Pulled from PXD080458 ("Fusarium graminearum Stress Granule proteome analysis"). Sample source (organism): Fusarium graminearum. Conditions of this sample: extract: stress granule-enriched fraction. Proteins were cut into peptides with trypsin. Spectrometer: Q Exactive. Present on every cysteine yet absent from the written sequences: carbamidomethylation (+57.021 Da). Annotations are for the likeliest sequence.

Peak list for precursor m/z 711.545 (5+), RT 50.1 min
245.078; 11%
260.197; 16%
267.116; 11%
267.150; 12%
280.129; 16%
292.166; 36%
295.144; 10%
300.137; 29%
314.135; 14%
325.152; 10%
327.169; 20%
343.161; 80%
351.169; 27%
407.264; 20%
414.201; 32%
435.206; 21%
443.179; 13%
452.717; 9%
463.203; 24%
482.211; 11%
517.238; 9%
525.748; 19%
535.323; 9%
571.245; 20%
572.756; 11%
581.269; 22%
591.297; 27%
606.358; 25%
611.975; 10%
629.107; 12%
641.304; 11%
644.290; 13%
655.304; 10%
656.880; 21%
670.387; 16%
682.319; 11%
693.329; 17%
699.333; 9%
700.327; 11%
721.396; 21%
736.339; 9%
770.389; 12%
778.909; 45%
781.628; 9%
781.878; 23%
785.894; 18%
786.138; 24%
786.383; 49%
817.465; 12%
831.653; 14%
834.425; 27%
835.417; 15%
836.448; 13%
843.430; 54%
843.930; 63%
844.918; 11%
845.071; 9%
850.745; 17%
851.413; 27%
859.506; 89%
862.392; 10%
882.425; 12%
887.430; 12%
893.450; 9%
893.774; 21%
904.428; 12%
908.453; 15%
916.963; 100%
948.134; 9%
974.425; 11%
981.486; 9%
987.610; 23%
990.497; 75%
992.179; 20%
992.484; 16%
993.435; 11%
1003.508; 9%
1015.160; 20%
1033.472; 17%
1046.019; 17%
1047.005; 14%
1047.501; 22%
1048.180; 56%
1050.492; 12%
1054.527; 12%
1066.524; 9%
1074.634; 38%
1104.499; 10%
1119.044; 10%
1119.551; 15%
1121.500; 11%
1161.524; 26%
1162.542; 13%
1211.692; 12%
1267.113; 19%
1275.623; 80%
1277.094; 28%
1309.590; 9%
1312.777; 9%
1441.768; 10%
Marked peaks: 245.078 -> int(DE) | 260.197 -> y2 | 267.150 -> int(FF-CO) | 292.166 -> int(YK) | 295.144 -> int(FF) | 300.137 -> int(PAM) | 314.135 -> int(PTD) | 325.152 -> b3-H2O | 343.161 -> b3 | 407.264 -> y3 | 414.201 -> b4 | 443.179 -> int(PTDE) | 463.203 -> int(PAMY) | 535.323 -> y4 | 591.297 -> int(PAMYK) | 606.358 -> y10 2+ | 656.880 -> y11 2+ | 721.396 -> y12 2+ | 770.389 -> y13-NH3 2+ | 778.909 -> y13 2+ | 834.425 -> y14-H2O 2+ | 843.430 -> y14 2+ | 843.930 -> y14 2+ M+1 | 850.745 -> y21 3+ | 859.506 -> y7 | 893.450 -> y22 3+ | 908.453 -> y15-NH3 2+ | 916.963 -> y15 2+ | 981.486 -> y16-H2O 2+ | 987.610 -> y8 | 990.497 -> y16 2+ | 1015.160 -> y25 3+ | 1046.019 -> y17-NH3 2+ | 1047.501 -> y26 3+ | 1054.527 -> y17 2+ | 1074.634 -> y9 | 1119.044 -> y18 2+ | 1119.551 -> y18 2+ M+1 | 1121.500 -> b19 2+ | 1211.692 -> y10 | 1267.113 -> y21-NH3 2+ | 1275.623 -> y21 2+ | 1441.768 -> y12
Suggested sequence: DVQAPAMYKPTDEQFFEDETHSKPNLQFLK 0.99
PTMs: none
Molecular formula: C160H237N39O51S
Calculated mass: 3552.6871 Da
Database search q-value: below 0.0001
From protein: Serine/threonine-protein phosphatase (FUG_LOCUS356066, A0A4U9FHH8)
Species: Gibberella zeae
Measured neutral mass: 3552.689 Da